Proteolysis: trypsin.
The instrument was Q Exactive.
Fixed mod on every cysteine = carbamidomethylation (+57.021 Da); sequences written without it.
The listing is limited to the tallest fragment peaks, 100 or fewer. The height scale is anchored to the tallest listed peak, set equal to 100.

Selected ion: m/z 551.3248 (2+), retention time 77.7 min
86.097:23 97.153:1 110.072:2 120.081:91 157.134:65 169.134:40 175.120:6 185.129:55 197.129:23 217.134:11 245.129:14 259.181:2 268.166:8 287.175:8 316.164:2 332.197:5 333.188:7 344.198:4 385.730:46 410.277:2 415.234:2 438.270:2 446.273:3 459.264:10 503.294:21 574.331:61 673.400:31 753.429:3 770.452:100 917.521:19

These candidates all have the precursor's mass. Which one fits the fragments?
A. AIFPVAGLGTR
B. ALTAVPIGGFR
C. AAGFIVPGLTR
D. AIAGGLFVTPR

Result: A, AIFPVAGLGTR. The number of matched b and y ions is 12 for A, 4 for B, 2 for C and 4 for D.

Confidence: 99%
Marked peaks: 86.097: imm. L/I; 120.081: imm. F; 157.134: a2+; 169.134: PV-CO internal; 175.120: y1+; 185.129: b2+; 197.129: PV internal; 217.134: FP-CO internal; 245.129: FP internal; 268.166: PVA internal; 316.164: y3-NH3+; 332.197: b3+; 333.188: y3+; 344.198: FPV internal; 385.730: y8++; 415.234: FPVA internal; 438.270: PVAGL internal; 446.273: y4+; 459.264: y9++; 503.294: y5+; 574.331: y6+; 673.400: y7+; 753.429: y8-NH3+; 770.452: y8+; 917.521: y9+